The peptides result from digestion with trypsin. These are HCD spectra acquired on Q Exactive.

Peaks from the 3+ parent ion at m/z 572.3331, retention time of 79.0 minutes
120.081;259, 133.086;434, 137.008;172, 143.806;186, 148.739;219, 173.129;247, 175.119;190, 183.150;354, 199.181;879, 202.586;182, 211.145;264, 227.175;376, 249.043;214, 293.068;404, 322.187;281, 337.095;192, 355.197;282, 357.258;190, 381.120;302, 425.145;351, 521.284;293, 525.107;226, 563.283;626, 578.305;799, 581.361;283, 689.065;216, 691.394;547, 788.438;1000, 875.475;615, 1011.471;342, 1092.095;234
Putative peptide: IISLATIQSPLGAQFR - confident, 99%
Modified residues: none
Calculated mass: 1713.9778 Da
Error: -0.2 ppm
Matched intensity: 58%
Bonds covered: 8 of 15
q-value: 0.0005
Precursor neutral mass: 1713.977 Da
Order not shown by the fragments: S3-Q8, A13-Q14
Peaks accounted for:
* 175.12 = y1 +R
* 322.19 = y2 +F
* 521.28 = y4 +AQ
* 578.31 = y5 +G
* 691.39 = y6 +L
* 788.44 = y7 +P
* 875.48 = y8 +S
* 227.18 = b2 +II
* 581.36 = b6-H2O
* 199.18 = a2
* 183.15 = int. PL-CO
* 211.15 = int. PL
* 355.20 = int. SPLG
* 120.08 = imm F